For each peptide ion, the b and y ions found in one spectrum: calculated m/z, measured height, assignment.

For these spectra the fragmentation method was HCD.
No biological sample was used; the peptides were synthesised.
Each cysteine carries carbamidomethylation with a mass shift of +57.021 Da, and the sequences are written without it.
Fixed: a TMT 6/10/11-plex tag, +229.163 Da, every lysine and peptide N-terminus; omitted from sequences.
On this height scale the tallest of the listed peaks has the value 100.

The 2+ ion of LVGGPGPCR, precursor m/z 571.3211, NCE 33
175.119	51	y1
335.150	2	y2
343.254	100	b1
432.202	5	y3
442.323	48	b2
489.224	2	y4
499.344	22	b3
556.366	61	b4
586.277	16	y5
643.298	11	y6
653.418	3	b5
700.320	42	y7
710.440	52	b6
799.388	54	y8
967.523	12	b8

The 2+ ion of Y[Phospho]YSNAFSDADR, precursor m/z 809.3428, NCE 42
175.119	100	y1
290.146	7	y2
361.183	73	y3
473.200	35	b1
476.210	6	y4
563.242	8	y5
636.263	13	b2
710.310	5	y6
723.295	4	b3
781.348	6	y7
837.338	21	b4
895.390	3	y8
908.375	14	b5
982.422	5	y9
1055.444	2	b6
1145.486	5	y10
1257.503	3	b8
1443.567	2	b10

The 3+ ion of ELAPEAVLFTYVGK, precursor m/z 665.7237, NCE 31
376.276	20	y1
433.297	100	y2
532.366	72	y3
543.334	19	b3
695.429	44	y4
769.429	15	b5
796.477	32	y5
840.466	71	b6
939.535	70	b7
943.545	20	y6
1052.619	22	b8
1056.629	3	y7
1199.687	3	b9

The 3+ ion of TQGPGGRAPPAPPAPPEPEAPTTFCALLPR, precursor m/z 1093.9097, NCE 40
175.119	19	y1
272.172	38	y2
331.218	35	b1
385.256	14	y3
442.251	30	b7^2
459.276	30	b2
477.770	8	b8^2
498.340	8	y4
516.298	22	b3
526.296	26	b9^2
569.377	12	y5
574.822	22	b10^2
588.316	6	y10^2
610.341	61	b11^2
623.834	3	y11^2
658.867	55	b12^2
670.372	9	b5
688.356	3	y12^2
707.394	32	b13^2
727.394	14	b6
729.408	50	y6
736.882	6	y13^2
742.912	41	b14^2
801.403	3	y14^2
876.476	22	y7
883.495	26	b7
898.456	29	y16^2
904.486	27	b17^2
954.532	15	b8
977.524	15	y8
1017.534	13	b19^2
1031.027	10	y19^2
1053.052	11	b20^2
1078.571	15	y9
1148.637	5	b10
1163.599	3	y22^2
1175.624	100	y10
1202.627	32	b23^2
1219.674	39	b11
1246.661	53	y11
1375.704	10	y12
1382.716	3	y27^2
1413.780	5	b13
1472.757	69	y13
1484.817	15	b14
1601.799	8	y14
1698.852	17	y15
1795.905	9	y16

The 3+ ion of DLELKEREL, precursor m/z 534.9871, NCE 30
132.102	10	y1
261.145	2	y2
345.197	55	b1
417.246	27	y3
452.277	10	y5^2
458.281	12	b2
508.819	95	y6^2
529.337	100	b5^2
546.288	5	y4
573.340	22	y7^2
587.324	52	b3
593.858	95	b6^2
629.882	90	y8^2
700.408	2	b4

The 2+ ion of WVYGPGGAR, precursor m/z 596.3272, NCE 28
175.119	49	y1
229.130	9	y5^2
416.250	86	b1
457.252	16	y5
514.273	28	y6
515.318	75	b2
677.337	72	y7
678.381	62	b3
735.403	42	b4
776.405	100	y8
889.477	12	b6
946.498	24	b7
1017.536	35	b8